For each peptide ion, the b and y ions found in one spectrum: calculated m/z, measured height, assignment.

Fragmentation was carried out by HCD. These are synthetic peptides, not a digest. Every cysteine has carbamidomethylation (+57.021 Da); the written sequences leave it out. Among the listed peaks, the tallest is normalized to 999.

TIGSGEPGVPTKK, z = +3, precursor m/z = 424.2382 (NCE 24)
(147.113, 20) = y1
(215.139, 210) = b2
(237.158, 80) = y4^2+
(272.160, 10) = b3
(275.208, 20) = y2
(363.729, 270) = y7^2+
(376.255, 20) = y3
(456.761, 50) = y9^2+
(473.308, 400) = y4
(500.277, 50) = y10^2+
(528.788, 999) = y11^2+
(545.257, 30) = b6
(572.377, 10) = y5
(585.330, 50) = y12^2+
(629.398, 50) = y6
(699.331, 90) = b8
(726.451, 609) = y7
(912.515, 30) = y9

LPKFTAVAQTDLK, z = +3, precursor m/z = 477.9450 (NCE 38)
(147.113, 889) = y1
(211.144, 120) = b2
(260.197, 949) = y2
(294.181, 50) = b5^2+
(302.669, 20) = y5^2+
(329.700, 20) = b6^2+
(339.239, 80) = b3
(375.224, 370) = y3
(476.271, 629) = y4
(486.307, 110) = b4
(604.330, 290) = y5
(611.346, 40) = y11^2+
(658.392, 679) = b6
(659.872, 140) = y12^2+
(675.367, 999) = y6
(757.461, 170) = b7
(774.436, 150) = y7
(828.498, 30) = b8
(845.473, 140) = y8
(946.520, 100) = y9
(1057.604, 40) = b10
(1093.589, 110) = y10
(1172.631, 60) = b11

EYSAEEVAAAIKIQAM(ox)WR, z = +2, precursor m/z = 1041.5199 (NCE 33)
(175.119, 207) = y1
(293.113, 184) = b2
(580.225, 195) = b5
(707.329, 425) = y5
(709.268, 471) = b6
(751.911, 149) = y13^2+
(808.336, 230) = b7
(820.413, 276) = y6
(879.373, 161) = b8
(948.508, 919) = y7
(1061.592, 758) = y8
(1132.630, 666) = y9
(1203.667, 723) = y10
(1274.704, 999) = y11
(1373.772, 241) = y12

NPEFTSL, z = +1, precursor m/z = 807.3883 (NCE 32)
(212.103, 959) = b2
(219.134, 120) = y2
(320.182, 50) = y3
(341.146, 999) = b3
(467.250, 30) = y4
(488.214, 270) = b4
(589.262, 130) = b5
(676.294, 40) = b6
(693.345, 130) = y6

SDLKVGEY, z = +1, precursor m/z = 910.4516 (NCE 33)
(182.081, 30) = y1
(203.066, 120) = b2
(311.124, 20) = y2
(316.150, 250) = b3
(368.145, 20) = y3
(444.245, 250) = b4
(467.214, 70) = y4
(543.314, 999) = b5
(595.309, 270) = y5
(600.335, 180) = b6
(708.393, 210) = y6
(729.378, 110) = b7

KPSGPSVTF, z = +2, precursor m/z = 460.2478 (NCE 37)
(166.086, 999) = y1
(226.155, 100) = b2
(267.134, 490) = y2
(313.187, 50) = b3
(370.208, 30) = b4
(554.293, 260) = b6
(653.362, 420) = b7
(754.409, 110) = b8

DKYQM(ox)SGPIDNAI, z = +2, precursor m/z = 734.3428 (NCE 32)
(132.102, 433) = y1
(203.139, 679) = y2
(244.129, 608) = b2
(317.182, 82) = y3
(407.193, 360) = b3
(413.674, 144) = b7^2+
(432.209, 93) = y4
(462.200, 185) = b8^2+
(518.742, 124) = b9^2+
(535.251, 443) = b4
(576.255, 175) = b10^2+
(633.277, 144) = b11^2+
(642.346, 206) = y6
(668.796, 844) = b12^2+
(682.286, 422) = b5
(699.367, 51) = y7
(769.319, 247) = b6
(826.340, 999) = b7
(923.393, 72) = b8
(1036.477, 700) = b9
(1151.504, 618) = b10
(1265.547, 165) = b11
(1336.584, 62) = b12

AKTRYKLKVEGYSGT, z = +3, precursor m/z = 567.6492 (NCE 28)
(120.066, 579) = y1
(177.087, 330) = y2
(200.139, 30) = b2
(264.119, 50) = y3
(374.727, 40) = b6^2+
(431.269, 50) = b7^2+
(457.288, 20) = b4
(495.316, 100) = b8^2+
(544.851, 80) = b9^2+
(609.372, 110) = b10^2+
(620.352, 30) = b5
(637.883, 90) = b11^2+
(719.414, 799) = b12^2+
(748.446, 70) = b6
(751.404, 70) = y13^2+
(762.930, 999) = b13^2+
(791.441, 959) = b14^2+
(861.531, 50) = b7

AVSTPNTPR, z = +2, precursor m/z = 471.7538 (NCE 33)
(171.113, 280) = b2
(175.119, 50) = y1
(258.145, 30) = b3
(272.172, 60) = y2
(292.661, 230) = y5^2+
(343.185, 20) = y6^2+
(373.219, 30) = y3
(487.262, 70) = y4
(584.315, 679) = y5
(685.363, 120) = y6
(772.395, 999) = y7

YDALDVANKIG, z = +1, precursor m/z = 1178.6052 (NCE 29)
(317.218, 100) = y3
(350.135, 300) = b3
(431.261, 220) = y4
(463.219, 90) = b4
(502.298, 340) = y5
(578.246, 470) = b5
(601.367, 160) = y6
(677.314, 260) = b6
(748.351, 360) = b7
(862.394, 130) = b8
(900.515, 140) = y9
(990.489, 240) = b9
(1103.573, 999) = b10

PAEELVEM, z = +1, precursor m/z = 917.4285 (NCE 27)
(150.058, 509) = y1
(169.097, 80) = b2
(279.101, 999) = y2
(298.140, 320) = b3
(378.169, 220) = y3
(427.182, 629) = b4
(491.253, 170) = y4
(540.266, 999) = b5
(620.296, 90) = y5
(639.335, 589) = b6
(749.339, 80) = y6
(768.377, 410) = b7
(820.376, 180) = y7

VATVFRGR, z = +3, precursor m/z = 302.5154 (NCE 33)
(171.113, 116) = b2
(175.119, 604) = y1
(232.140, 465) = y2
(268.159, 186) = y4^2+
(317.693, 302) = y5^2+
(368.217, 813) = y6^2+
(388.242, 46) = y3
(403.735, 999) = y7^2+
(535.310, 256) = y4
(634.378, 116) = y5
(735.426, 46) = y6